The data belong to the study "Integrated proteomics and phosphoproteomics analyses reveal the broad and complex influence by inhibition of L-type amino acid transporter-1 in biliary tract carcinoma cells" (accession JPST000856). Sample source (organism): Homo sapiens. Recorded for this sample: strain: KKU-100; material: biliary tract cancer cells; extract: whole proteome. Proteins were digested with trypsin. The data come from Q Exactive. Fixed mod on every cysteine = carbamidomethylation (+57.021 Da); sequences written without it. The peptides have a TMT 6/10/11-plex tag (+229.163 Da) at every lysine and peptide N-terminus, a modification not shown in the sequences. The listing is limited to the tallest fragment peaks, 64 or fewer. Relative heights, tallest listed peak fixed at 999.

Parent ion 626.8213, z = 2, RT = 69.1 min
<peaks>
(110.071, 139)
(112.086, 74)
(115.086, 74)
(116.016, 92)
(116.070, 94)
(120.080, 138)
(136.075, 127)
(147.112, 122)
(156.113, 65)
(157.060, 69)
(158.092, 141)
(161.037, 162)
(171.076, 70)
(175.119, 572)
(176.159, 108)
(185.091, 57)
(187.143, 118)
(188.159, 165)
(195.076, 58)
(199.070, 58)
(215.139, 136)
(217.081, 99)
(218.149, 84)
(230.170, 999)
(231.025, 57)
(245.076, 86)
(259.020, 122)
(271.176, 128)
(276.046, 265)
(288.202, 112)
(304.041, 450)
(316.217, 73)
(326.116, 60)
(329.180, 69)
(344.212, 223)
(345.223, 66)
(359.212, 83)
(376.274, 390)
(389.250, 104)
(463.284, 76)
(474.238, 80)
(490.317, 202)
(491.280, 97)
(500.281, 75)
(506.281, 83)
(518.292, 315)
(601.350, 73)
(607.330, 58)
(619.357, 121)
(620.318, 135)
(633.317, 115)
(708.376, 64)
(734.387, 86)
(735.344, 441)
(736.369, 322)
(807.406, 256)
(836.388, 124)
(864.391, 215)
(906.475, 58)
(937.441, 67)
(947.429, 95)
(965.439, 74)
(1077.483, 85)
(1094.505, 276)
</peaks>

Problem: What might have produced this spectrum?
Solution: DEAAYGELR (confidence 0.98)

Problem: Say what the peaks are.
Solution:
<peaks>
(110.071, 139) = unknown
(112.086, 74) = imm R-17
(115.086, 74) = unknown
(116.016, 92) = unknown
(116.070, 94) = unknown
(120.080, 138) = unknown
(136.075, 127) = imm Y
(147.112, 122) = unknown
(156.113, 65) = unknown
(157.060, 69) = unknown
(158.092, 141) = y1-17
(161.037, 162) = unknown
(171.076, 70) = unknown
(175.119, 572) = y1
(176.159, 108) = unknown
(185.091, 57) = unknown
(187.143, 118) = unknown
(188.159, 165) = unknown
(195.076, 58) = unknown
(199.070, 58) = unknown
(215.139, 136) = unknown
(217.081, 99) = unknown
(218.149, 84) = unknown
(230.170, 999) = tag ion
(231.025, 57) = unknown
(245.076, 86) = unknown
(259.020, 122) = unknown
(271.176, 128) = y2-17
(276.046, 265) = unknown
(288.202, 112) = y2
(304.041, 450) = unknown
(316.217, 73) = unknown
(326.116, 60) = unknown
(329.180, 69) = unknown
(344.212, 223) = unknown
(345.223, 66) = unknown
(359.212, 83) = unknown
(376.274, 390) = unknown
(389.250, 104) = unknown
(463.284, 76) = unknown
(474.238, 80) = b2
(490.317, 202) = unknown
(491.280, 97) = unknown
(500.281, 75) = unknown
(506.281, 83) = unknown
(518.292, 315) = unknown
(601.350, 73) = unknown
(607.330, 58) = unknown
(619.357, 121) = unknown
(620.318, 135) = unknown
(633.317, 115) = unknown
(708.376, 64) = unknown
(734.387, 86) = unknown
(735.344, 441) = unknown
(736.369, 322) = unknown
(807.406, 256) = unknown
(836.388, 124) = unknown
(864.391, 215) = unknown
(906.475, 58) = unknown
(937.441, 67) = a7
(947.429, 95) = b7-18
(965.439, 74) = b7
(1077.483, 85) = unknown
(1094.505, 276) = unknown
</peaks>

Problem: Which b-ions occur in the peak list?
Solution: b2 and b7.

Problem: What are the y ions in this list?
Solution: y1 and y2.